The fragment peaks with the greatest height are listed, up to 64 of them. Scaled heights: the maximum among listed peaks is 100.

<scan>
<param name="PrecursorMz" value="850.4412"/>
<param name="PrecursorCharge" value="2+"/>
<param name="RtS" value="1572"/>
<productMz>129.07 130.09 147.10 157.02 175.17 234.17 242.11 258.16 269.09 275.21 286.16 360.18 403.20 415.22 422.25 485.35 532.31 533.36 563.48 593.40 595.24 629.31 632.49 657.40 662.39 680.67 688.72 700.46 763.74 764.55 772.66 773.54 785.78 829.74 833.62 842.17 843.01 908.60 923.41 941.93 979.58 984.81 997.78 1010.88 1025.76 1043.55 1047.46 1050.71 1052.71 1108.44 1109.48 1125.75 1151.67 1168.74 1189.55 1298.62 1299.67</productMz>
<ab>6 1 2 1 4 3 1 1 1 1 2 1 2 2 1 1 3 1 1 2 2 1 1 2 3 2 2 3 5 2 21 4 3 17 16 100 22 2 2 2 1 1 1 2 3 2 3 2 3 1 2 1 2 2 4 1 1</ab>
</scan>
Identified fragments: a1 129.07, y1 175.17, b2 286.16, y4 532.31, b5 657.40, y12²⁺ 772.66, y8 1043.55, b9 1168.74
Proposed peptide: REELERILEENNR (confidence 99%)
Modifications: none | Calculated mass: 1698.8649 Da | Precursor error: +1.7 ppm | Share of listed intensity explained: 15% | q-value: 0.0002 | Protein: Arginine and glutamate-rich protein 1 (Arglu1, Q3UL36) | Position in protein: 196-208 | Order not shown by the fragments: E3-E5, R6-E9, E10-N12

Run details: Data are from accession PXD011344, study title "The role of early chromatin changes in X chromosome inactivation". The sample is from Mus musculus. Nuclear extracts, anti-FLAG M2 magnetic bead IP, on-bead trypsin/LysC digestion, C18 StageTip desalting; nano-LC on 50 cm C18 column, 100 min gradient, Orbitrap Fusion with HCD fragmentation and ion trap MS2; label-free quantification. Conditions of this sample: strain: TX1072 female embryonic stem cell line or derived clone; material: embryonic stem cell nuclear extract; extract: anti-FLAG immunoprecipitation, on-bead digest. The proteins underwent trypsin digestion. Fragmentation by HCD; spectra measured on Orbitrap Fusion. The fragment scans are low resolution (about ±0.5 m/z).